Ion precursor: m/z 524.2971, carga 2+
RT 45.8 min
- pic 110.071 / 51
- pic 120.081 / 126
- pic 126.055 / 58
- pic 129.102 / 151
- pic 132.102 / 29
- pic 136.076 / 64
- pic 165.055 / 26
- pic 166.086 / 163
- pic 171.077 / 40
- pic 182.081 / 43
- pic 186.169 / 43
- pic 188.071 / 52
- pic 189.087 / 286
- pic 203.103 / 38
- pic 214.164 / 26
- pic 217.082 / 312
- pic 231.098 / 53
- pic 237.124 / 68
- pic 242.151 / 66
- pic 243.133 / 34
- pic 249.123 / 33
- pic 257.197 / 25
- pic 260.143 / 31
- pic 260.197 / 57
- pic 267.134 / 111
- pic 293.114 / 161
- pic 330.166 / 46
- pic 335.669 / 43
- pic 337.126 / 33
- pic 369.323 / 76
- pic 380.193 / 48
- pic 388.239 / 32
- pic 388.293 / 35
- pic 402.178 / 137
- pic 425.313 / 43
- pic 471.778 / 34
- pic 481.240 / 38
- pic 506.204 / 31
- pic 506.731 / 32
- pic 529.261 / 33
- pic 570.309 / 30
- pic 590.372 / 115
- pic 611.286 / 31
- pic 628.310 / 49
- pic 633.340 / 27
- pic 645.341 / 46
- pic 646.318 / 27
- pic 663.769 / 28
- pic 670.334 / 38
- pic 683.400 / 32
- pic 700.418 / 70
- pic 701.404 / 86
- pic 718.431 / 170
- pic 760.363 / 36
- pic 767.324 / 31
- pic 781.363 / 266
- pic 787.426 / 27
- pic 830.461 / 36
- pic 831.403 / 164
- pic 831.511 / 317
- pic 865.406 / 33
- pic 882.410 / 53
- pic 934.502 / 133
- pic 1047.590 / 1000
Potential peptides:
* SEIQAMKKL (0.99)
PTMs: none
Molecular formula: C45H82N12O14S
Calculated mass: 1046.5794 Da
Precursor error: +0.2 ppm
Intensity explained: 45%
Cleavages seen: 7 of 8
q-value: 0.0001
Taxon: Homo sapiens
What each peak is: 132.102 = y1, 189.087 = a2, 217.082 = b2, 260.197 = y2, 330.166 = b3, 388.239 = MKK internal, 388.293 = y3, 471.778 = y8-H2O 2+, 529.261 = b5, 590.372 = y5, 701.404 = y6-NH3, 718.431 = y6, 831.511 = y7, 1047.590 = p

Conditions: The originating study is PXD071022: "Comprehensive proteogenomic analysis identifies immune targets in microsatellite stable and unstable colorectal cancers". The sample analysed here came from Homo sapiens. Recorded for this sample: material: primary tumor tissue (sigmoid colon); clinical group: colon adenocarcinoma; extract: HLA class I peptides (W6/32 immunoprecipitation). Proteolytic digestion was not part of the sample preparation. The instrument in this experiment was Orbitrap Ascend.